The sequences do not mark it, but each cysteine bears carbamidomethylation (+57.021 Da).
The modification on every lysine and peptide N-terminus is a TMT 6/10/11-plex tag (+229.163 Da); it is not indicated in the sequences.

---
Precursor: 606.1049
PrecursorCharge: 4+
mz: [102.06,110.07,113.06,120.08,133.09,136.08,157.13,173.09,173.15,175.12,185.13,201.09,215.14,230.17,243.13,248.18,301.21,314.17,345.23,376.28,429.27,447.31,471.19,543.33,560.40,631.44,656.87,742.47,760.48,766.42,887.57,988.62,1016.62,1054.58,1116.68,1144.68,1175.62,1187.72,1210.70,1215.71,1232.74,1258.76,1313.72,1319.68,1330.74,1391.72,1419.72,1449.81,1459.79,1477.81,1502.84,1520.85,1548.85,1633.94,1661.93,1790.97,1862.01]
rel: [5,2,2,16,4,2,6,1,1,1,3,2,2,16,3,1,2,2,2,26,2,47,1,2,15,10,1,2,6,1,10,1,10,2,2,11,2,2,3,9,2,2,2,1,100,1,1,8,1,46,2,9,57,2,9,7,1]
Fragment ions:
102.06: immonium E
120.08: immonium F
157.13: internal-AI-CO
173.09: internal-EA-CO
185.13: internal-AI
201.09: internal-EA
215.14: internal-IE-CO
230.17: intact tag
243.13: internal-IE
301.21: b1
314.17: internal-AIE
376.28: y1
429.27: b2
447.31: y2
560.40: y3
631.44: y4
656.87: b8-H2O++
742.47: y5-H2O
760.48: y5
766.42: b10-NH3++
887.57: b4
988.62: a5
1016.62: b5
1116.68: a6
1144.68: b6
1187.72: a7
1215.71: b7
1313.72: b8-NH3
1330.74: b8
1449.81: a9
1459.79: b9-H2O
1477.81: b9
1520.85: a10
1548.85: b10
1633.94: a11
1661.93: b11
1790.97: b12
1862.01: b13
Best hit: AQTKEQADFAIEALAK
Probability correct: 70%
Runners-up: AQTKEQADFALEALAK [25%]
The sequence fits with Ile and with Leu.

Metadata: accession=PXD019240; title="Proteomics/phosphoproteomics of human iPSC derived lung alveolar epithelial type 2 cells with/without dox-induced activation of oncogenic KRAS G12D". The sample analysed here came from Homo sapiens. Conditions of this sample: strain: iPSC line with NKX2-1 GFP and SFTPC tdTomato reporters; material: iPSC-derived alveolar epithelial type 2 cells; genotype: doxycycline-inducible KRAS G12D in AAVS1; extract: whole proteome; tmt mix: doxycycline vs vehicle. Cleavage enzyme: trypsin. Spectra from Q Exactive HF-X. These are deconvoluted peaks, so an ion of higher charge, the precursor included, can appear at its 1+ m/z.